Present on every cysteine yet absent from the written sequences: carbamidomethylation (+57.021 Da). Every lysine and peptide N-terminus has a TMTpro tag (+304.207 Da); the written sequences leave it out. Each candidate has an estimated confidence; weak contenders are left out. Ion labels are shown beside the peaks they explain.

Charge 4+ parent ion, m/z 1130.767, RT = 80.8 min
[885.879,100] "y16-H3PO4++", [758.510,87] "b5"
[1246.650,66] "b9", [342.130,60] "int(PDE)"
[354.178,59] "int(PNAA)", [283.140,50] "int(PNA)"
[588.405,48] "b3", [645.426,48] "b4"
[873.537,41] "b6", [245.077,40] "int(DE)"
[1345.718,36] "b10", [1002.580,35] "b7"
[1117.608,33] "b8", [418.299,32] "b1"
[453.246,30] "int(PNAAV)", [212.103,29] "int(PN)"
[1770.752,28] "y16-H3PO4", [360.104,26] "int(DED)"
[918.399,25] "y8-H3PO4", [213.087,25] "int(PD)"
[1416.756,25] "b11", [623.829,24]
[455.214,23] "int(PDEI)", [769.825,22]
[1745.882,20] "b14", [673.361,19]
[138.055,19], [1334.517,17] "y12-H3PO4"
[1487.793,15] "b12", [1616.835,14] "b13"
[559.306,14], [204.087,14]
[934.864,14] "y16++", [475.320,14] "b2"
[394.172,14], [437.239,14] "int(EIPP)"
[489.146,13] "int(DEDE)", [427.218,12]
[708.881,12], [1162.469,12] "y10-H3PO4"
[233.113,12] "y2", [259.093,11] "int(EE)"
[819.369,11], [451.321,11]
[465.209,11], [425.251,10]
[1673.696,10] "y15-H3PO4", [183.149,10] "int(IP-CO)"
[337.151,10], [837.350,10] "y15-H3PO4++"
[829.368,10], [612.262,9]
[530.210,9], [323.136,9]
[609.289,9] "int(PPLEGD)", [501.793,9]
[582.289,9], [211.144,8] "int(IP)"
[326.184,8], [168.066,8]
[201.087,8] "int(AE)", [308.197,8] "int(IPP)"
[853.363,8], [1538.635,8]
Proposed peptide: LGLGIDEDEVAAEEPNAAVPDEIPPLEGDEDAS(+79.97)RMEEVD [confident]
Matched intensity: 80%; Organism: Homo sapiens

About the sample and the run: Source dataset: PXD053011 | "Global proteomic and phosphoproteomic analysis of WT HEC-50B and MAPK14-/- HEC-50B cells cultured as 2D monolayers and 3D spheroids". The sample under study is from Homo sapiens. Sample details: strain: HEC-50B; material: cells; time: 12 days culture; extract: phosphopeptides (Fe-NTA enrichment); mixed conditions: wild type and MAPK14 knockout, 2D monolayer and 3D spheroid; fraction: 4. For digestion, trypsin was used. Recorded with HCD fragmentation (instrument: Orbitrap Exploris 480).